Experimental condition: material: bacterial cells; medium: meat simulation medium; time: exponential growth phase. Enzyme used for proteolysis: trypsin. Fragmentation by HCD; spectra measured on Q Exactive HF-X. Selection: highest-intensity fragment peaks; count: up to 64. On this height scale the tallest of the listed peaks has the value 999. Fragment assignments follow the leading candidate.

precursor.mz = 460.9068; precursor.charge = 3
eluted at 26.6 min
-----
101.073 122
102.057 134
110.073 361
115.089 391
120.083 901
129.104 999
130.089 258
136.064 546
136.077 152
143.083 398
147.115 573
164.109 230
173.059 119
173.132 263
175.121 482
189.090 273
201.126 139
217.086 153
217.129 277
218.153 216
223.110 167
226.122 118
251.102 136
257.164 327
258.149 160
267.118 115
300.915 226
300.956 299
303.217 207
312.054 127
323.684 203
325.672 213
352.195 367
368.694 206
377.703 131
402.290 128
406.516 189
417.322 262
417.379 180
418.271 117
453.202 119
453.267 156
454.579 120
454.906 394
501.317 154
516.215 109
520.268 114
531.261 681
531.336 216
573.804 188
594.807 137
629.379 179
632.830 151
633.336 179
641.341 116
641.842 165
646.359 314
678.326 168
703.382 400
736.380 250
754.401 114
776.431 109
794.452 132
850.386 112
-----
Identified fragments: [(175.121, "y1+"), (303.217, "y2+"), (402.290, "y3+"), (531.336, "y4+"), (646.359, "y5+"), (323.684, "y5++"), (703.382, "y6+"), (352.195, "y6++"), (531.261, "b5+"), (678.326, "b6+"), (850.386, "b8+"), (257.164, "y4-H2O++"), (454.906, "prec-H2O+++"), (102.057, "E immonium"), (120.083, "F immonium")]
Candidate: TRSEGFGDEVKR
How sure: near certain
Not ruled out: none
Formula: C57H93N19O21
Calculated mass: 1379.6793 Da
Error: +13.9 ppm
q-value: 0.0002
Observed mass: 1379.699 Da
Order not fixed by the main ion series: T1-G5